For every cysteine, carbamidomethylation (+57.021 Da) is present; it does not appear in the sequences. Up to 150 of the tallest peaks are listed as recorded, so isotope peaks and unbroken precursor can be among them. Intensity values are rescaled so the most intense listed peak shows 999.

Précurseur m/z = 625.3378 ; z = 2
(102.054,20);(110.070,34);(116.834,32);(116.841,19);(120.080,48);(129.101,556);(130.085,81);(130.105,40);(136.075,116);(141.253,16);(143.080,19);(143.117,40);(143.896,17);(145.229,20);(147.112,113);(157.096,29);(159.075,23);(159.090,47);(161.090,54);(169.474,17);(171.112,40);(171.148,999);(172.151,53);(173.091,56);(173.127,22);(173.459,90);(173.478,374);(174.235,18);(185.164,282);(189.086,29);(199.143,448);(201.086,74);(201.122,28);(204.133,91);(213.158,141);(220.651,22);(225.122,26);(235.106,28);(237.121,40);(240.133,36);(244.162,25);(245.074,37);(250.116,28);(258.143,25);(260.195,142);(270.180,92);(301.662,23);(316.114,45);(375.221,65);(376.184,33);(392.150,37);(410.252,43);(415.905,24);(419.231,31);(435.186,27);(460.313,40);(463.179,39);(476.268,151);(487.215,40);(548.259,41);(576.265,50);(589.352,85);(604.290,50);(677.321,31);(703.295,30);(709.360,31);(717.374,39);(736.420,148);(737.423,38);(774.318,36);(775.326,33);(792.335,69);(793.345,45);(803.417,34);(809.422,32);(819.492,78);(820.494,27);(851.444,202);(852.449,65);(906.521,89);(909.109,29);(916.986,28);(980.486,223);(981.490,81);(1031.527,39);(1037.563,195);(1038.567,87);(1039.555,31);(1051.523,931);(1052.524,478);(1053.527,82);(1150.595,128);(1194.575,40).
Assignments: 147.112 is y1 +K, 260.195 is y2 +I, 375.221 is y3 +D, 476.268 is y4 +T, 589.352 is y5 +L, 736.420 is y6 +F, 851.444 is y7 +D, 980.486 is y8 +E, 1051.523 is y9 +A, 1150.595 is y10 +V, 199.143 is b2 +VV, 270.180 is b3 +A, 129.101 is y1-H2O, 130.085 is y1-NH3, 171.148 is a2, 143.117 is int(VA-CO), 171.112 is int(VA), 173.091 is int(AE-CO), 201.086 is int(AE), 245.074 is int(ED), 316.114 is int(AED), 376.184 is int(DFL), 463.179 is int(AEDF), 102.054 is immonium E, 120.080 is immonium F, 130.105 is y1-H2O isotope, 172.151 is a2 isotope, 737.423 is y6 isotope, 852.449 is y7 isotope, 981.490 is y8 isotope, 1052.524 is y9 isotope, 1053.527 is y9 2nd isotope
Rank 1: VVAEDFLTDIK - very high
PTMs: none
Precursor error: +0.7 ppm
Share of listed intensity explained: 64%
Bonds covered: 10 of 10
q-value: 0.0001
Precursor neutral mass: 1248.661 Da
Order taken from the database: none

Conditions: The sample was sourced from Labeo rohita. Conditions of this sample: material: intestine tissue; treatment: vehicle (PBS injection); time: 48 hours post infection. Protease: trypsin. Instrument = Orbitrap Fusion; fragmentation = HCD.